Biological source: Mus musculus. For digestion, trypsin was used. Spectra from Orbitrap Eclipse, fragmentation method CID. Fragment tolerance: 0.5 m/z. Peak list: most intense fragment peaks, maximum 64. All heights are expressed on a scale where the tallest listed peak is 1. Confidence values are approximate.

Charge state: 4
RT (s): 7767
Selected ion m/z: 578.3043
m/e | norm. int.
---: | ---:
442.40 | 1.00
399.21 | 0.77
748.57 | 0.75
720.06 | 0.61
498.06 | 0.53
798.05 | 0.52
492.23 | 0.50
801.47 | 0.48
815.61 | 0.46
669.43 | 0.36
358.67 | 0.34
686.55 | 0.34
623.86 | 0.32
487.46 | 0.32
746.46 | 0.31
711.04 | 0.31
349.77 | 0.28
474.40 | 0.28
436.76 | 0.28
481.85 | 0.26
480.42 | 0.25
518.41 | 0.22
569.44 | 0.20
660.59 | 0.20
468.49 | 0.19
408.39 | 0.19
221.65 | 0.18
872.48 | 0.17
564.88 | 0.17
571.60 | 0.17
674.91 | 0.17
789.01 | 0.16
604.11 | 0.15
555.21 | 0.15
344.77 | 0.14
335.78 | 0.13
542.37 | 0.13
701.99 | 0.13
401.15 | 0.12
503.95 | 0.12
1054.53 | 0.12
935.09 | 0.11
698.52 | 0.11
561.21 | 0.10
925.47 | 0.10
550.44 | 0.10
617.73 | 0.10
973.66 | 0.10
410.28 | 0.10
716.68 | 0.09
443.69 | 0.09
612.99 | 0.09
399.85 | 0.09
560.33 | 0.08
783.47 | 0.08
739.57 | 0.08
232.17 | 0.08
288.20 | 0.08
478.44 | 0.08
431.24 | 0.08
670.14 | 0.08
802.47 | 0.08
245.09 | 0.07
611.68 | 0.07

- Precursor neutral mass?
  Using (m/z − 1.00728) × 4, the mass is 2309.188 Da.

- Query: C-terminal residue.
  R, arginine.

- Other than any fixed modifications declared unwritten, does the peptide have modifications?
  Yes. What should be reported: a TMTpro tag on the N-terminus.

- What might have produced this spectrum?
  (tmtpro)-VNPTVFFDITADDEPLGR
Match probability: 99%

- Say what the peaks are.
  {"y2": 232.17, "y8^2": 436.76, "y4": 442.40, "y9-H2O^2": 478.44, "y9^2": 487.46, "b2": 518.41, "b9-H2O^2": 660.59, "b9^2": 669.43, "y12^2": 674.91, "y6": 686.55, "b4-H2O": 698.52, "b10-H2O^2": 711.04, "b10^2": 720.06, "y13-H2O^2": 739.57, "b11-H2O^2": 746.46, "y13^2": 748.57, "y7-H2O": 783.47, "y14-H2O^2": 789.01, "y14^2": 798.05, "y7": 801.47, "y7 iso1": 802.47, "b5": 815.61, "y8": 872.48, "b14^2": 935.09, "y9": 973.66}